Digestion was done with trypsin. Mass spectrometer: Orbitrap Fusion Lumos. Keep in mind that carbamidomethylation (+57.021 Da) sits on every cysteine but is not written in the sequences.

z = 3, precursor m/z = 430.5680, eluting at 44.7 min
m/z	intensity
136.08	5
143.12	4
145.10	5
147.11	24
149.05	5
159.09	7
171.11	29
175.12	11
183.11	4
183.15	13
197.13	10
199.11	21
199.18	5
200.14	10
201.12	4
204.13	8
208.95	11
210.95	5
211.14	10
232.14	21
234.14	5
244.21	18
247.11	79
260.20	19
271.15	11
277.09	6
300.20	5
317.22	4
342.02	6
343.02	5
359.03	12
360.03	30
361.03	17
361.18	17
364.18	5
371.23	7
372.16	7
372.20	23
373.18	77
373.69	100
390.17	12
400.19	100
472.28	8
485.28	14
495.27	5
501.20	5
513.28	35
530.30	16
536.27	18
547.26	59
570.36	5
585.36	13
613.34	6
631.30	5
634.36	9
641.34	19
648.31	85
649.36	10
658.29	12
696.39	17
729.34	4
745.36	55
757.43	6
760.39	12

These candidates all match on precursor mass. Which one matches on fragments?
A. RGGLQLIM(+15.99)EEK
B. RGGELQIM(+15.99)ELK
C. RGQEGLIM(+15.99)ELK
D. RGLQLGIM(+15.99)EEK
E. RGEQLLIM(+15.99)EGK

Result: B, RGGELQIM(+15.99)ELK. Matched b and y ions: 2 for A, 8 for B, 5 for C, 1 for D and 2 for E.

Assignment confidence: confident
Assignments: 147.11 (y1); 260.20 (y2); 271.15 (b3); 371.23 (y3-H2O); 372.16 (int IM(+15.99)E-H2O); 372.20 (a4); 390.17 (int IM(+15.99)E); 400.19 (b4); 472.28 (y4-CH4SO); 485.28 (a5); 495.27 (b5-H2O); 513.28 (b5); 536.27 (y4); 585.36 (y5-CH4SO); 613.34 (a6); 641.34 (b6); 649.36 (y5); 760.39 (y6-NH3)
Looks chimeric with: IPTWEGR (2+), giving 175.12 (y1); 211.14 (b2); 232.14 (y2); 361.18 (y3); 547.26 (y4); 648.31 (y5); 745.36 (y6)